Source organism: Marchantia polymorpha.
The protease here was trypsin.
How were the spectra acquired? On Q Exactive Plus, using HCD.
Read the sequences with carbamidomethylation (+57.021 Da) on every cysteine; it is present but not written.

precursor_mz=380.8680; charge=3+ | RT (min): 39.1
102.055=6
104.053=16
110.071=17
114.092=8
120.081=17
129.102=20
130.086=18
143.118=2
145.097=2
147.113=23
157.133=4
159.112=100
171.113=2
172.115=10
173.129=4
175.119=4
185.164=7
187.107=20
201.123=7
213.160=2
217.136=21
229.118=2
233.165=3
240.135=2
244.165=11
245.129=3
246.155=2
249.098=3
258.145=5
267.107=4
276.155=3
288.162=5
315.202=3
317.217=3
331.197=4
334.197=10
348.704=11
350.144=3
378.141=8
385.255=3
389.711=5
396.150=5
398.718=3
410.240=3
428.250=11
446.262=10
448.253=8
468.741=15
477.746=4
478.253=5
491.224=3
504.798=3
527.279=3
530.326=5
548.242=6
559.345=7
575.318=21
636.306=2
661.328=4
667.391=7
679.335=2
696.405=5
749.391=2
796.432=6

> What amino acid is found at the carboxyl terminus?
It is lysine (K).

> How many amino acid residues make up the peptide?
A total of 10 residues.

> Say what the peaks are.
{"102.055": "immonium E", "110.071": "immonium H", "129.102": "y1-H2O", "130.086": "y1-NH3", "143.118": "int. LG-CO", "147.113": "y1", "159.112": "a2", "171.113": "int. LG", "187.107": "b2", "201.123": "int. VE-CO", "229.118": "int. VE", "249.098": "int. EH-H2O", "258.145": "y2-H2O", "267.107": "int. EH", "276.155": "y2", "348.704": "y6++", "378.141": "int. EEH-H2O", "396.150": "int. EEH", "428.250": "y4-H2O", "446.262": "y4", "468.741": "y8-H2O++", "477.746": "y8++", "478.253": "y8++ M+1", "527.279": "y9++", "559.345": "y5", "696.405": "y6"}

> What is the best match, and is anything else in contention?
SVEEHLGLEK - 0.99

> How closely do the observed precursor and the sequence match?
The calculated m/z comes out at 380.8680, for an error of -0.1 ppm.